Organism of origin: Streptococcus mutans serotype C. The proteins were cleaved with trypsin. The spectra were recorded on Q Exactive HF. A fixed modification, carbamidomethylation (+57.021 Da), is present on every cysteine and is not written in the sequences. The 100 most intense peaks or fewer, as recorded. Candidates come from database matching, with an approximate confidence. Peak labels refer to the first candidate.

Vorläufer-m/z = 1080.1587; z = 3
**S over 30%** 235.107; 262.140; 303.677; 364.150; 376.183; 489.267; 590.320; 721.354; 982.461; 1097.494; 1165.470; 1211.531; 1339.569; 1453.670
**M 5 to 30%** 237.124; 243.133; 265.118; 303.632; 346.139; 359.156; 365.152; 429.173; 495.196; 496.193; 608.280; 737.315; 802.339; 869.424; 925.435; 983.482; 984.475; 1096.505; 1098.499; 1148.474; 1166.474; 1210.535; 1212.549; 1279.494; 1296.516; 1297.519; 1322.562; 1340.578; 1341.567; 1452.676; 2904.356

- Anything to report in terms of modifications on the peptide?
  Nope.

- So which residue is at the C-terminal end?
  K, that is, lysine.

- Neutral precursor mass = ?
  The neutral mass is 3237.454 Da, from (m/z − 1.00728) × 3.

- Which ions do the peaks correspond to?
  235.107: b2, 237.124: int(TY-CO), 243.133: int(LE), 262.140: y2, 265.118: int(TY), 346.139: b3-H2O, 359.156: y3-NH3, 364.150: b3, 365.152: b3 iso1, 376.183: y3, 429.173: int(NDAQ), 489.267: y4, 495.196: b4, 590.320: y5, 608.280: b5, 721.354: y6, 737.315: b6, 925.435: y8, 982.461: y9, 1096.505: y10, 1148.474: b10-NH3, 1165.470: b10, 1166.474: b10 iso1, 1210.535: y11, 1211.531: y11 iso1, 1279.494: b11-NH3, 1296.516: b11, 1297.519: b11 iso1, 1322.562: y12-NH3, 1339.569: y12, 1340.578: y12 iso1, 1452.676: y13

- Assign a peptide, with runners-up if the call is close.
  SFEMLENDAQMILTYLENNGGFMTLNDK
P(correct): 0.99

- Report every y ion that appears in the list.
  y2, y3, y4, y5, y6, y8, y9, y10, y11, y12 and y13.